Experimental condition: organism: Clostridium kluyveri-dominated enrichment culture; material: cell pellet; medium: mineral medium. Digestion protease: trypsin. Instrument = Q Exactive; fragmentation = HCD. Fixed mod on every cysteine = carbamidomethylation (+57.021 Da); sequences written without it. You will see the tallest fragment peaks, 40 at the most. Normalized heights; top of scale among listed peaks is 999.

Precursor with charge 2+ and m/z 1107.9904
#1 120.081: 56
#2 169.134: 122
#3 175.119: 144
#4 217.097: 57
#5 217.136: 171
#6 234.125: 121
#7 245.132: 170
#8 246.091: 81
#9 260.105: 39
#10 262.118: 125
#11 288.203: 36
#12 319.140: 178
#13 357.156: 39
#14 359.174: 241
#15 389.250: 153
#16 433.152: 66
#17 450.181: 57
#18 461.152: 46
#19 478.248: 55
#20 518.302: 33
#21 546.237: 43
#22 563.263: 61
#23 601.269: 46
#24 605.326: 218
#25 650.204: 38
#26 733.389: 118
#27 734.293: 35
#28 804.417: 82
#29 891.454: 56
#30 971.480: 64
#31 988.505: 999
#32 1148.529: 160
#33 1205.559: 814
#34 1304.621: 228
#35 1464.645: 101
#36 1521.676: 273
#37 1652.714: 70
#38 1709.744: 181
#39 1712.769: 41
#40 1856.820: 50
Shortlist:
#1 LMNFGMGCVGCPSAQSETLR [99%]
Molecular formula: C90H147N27O30S4; Precursor mass error: -1.2 ppm; Backbone bonds with an ion: 18 of 19; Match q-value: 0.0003; Neutral mass: 2213.966 Da; Order taken from the database: L1-M2
Peaks accounted for:
* 120.081 = imm(F)
* 175.119 = y1
* 217.136 = a2
* 234.125 = NF-CO internal
* 245.132 = b2
* 246.091 = MN internal
* 260.105 = CV internal
* 262.118 = NF internal
* 288.203 = y2
* 319.140 = NFG internal
* 359.174 = b3
* 389.250 = y3
* 450.181 = MNFG internal
* 518.302 = y4
* 546.237 = b5-NH3
* 563.263 = b5
* 605.326 = y5
* 733.389 = y6
* 734.293 = b7-NH3
* 804.417 = y7
* 891.454 = y8
* 971.480 = y9-NH3
* 988.505 = y9
* 1148.529 = y10
* 1205.559 = y11
* 1304.621 = y12
* 1464.645 = y13
* 1521.676 = y14
* 1652.714 = y15
* 1709.744 = y16
* 1856.820 = y17